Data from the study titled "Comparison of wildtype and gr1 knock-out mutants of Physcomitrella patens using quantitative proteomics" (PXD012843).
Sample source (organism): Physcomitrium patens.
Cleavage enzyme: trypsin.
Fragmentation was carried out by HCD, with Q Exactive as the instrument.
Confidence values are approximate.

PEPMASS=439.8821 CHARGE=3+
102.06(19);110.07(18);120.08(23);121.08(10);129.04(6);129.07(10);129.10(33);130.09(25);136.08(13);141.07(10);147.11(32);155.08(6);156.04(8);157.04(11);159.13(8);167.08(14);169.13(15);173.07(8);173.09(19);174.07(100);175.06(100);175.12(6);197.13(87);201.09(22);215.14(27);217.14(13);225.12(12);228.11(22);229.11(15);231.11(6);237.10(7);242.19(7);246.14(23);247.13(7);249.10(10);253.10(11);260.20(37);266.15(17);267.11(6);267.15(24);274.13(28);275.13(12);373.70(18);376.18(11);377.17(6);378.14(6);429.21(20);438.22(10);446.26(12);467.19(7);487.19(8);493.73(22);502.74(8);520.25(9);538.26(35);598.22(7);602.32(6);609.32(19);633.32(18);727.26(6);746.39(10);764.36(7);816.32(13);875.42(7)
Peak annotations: 147.11 = y1; 260.20 = y2; 446.26 = y4; 609.32 = y5; 746.39 = y6; 373.70 = y6++; 875.42 = y7; 438.22 = y7++; 502.74 = y8++; 538.26 = y9++; 129.10 = y1-H2O; 130.09 = y1-NH3; 242.19 = y2-H2O; 429.21 = y7-H2O++; 493.73 = y8-H2O++; 225.12 = b2-H2O; 102.06 = a1; 215.14 = a2; 467.19 = internal-AEEH; 487.19 = internal-EHYG; 110.07 = H immonium; 136.08 = Y immonium
Leading candidate: ELAEEHYGELK
How sure: 99%
Not ruled out: -
Chemical formula: C58H88N14O21
Calculated mass: 1316.6248 Da
Precursor error: -0.3 ppm
Intensity explained: 35%
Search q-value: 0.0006
Measured neutral mass: 1316.624 Da
Order not fixed by the main ion series: E1-L2, G8-E9